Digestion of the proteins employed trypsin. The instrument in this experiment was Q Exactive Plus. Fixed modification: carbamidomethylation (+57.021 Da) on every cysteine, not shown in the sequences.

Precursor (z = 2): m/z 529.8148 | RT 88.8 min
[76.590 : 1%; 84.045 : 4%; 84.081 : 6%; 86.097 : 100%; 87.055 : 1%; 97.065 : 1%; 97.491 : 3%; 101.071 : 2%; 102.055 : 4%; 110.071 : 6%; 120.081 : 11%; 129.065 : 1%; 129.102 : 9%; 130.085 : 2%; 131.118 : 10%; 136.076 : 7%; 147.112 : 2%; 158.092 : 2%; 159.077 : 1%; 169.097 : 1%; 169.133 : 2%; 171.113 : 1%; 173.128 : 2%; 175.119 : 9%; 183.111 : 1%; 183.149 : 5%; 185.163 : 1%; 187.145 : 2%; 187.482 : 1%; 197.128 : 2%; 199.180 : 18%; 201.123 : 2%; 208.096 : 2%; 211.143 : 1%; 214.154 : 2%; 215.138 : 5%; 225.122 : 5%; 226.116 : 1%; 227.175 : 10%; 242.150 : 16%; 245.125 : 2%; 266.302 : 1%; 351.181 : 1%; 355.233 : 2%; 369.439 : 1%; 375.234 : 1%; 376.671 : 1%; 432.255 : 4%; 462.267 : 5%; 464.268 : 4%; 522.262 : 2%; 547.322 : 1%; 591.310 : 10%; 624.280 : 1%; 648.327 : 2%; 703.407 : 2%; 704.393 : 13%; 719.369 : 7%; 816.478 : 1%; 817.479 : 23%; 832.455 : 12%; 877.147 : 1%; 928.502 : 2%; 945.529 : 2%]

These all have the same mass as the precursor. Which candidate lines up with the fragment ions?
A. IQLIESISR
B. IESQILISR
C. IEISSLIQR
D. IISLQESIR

IQLIESISR, listed as A. Matched fragment ions of the b and y series: 9 for A, 4 for B, 4 for C and 5 for D.

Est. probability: 99%
Marked peaks: 86.097 -> L/I immonium; 817.479 -> y7; 242.150 -> b2; 704.393 -> y6; 591.310 -> y5; 175.119 -> y1; 225.122 -> b2-NH3; 462.267 -> y4; 102.055 -> E immonium; 464.268 -> y8-H2O^2+; 84.045 -> E-H2O immonium; 945.529 -> y8; 173.128 -> internal SI-CO; 355.233 -> b3; 158.092 -> y1-NH3; 214.154 -> a2; 101.071 -> Q immonium; 201.123 -> internal SI; 245.125 -> y2-NH3; 928.502 -> y8-NH3; 375.234 -> y3; 183.111 -> internal SI-H2O
Likely co-fragmented peptide: ILIATDVASR, charge 2, m/z 529.81; its peaks: 227.175 -> b2; 432.255 -> y4; 648.327 -> y6; 719.369 -> y7; 832.455 -> y8